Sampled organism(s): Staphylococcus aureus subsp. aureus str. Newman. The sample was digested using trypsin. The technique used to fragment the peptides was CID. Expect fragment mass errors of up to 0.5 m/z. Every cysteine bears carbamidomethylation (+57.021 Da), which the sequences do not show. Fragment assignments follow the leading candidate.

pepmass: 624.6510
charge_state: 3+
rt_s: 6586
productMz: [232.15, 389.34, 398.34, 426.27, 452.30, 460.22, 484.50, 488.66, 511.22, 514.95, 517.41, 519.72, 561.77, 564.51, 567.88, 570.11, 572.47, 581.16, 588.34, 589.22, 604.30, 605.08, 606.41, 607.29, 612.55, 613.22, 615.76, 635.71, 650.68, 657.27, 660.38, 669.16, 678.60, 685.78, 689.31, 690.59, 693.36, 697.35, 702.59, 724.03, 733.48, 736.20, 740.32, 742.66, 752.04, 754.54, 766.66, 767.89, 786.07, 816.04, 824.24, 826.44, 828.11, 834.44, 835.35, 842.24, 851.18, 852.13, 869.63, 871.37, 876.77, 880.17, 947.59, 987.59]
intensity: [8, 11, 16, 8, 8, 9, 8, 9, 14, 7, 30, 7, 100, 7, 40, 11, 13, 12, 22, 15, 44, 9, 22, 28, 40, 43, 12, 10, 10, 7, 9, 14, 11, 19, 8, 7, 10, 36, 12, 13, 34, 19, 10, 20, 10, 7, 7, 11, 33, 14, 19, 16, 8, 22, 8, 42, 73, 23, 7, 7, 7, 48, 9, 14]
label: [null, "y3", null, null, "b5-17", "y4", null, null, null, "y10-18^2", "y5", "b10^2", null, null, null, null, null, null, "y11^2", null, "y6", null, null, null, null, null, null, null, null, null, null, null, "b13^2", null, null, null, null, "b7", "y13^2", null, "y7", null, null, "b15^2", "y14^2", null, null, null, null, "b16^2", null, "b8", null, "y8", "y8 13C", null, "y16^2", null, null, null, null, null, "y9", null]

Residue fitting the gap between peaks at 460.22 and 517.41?
The gap is 57.19, which matches glycine (G), residue mass 57.02.

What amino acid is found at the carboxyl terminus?
R, arginine.

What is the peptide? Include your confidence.
GNPTVEVEVLTESGAFGR[+10.0083]
How sure: high

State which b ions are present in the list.
b7, b8, b10, b13, b15 and b16.

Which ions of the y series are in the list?
y3, y4, y5, y6, y7, y8, y9, y11, y13, y14 and y16.

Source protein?
Enolase (eno, A6QF85), residues 17 to 34.

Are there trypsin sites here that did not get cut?
None.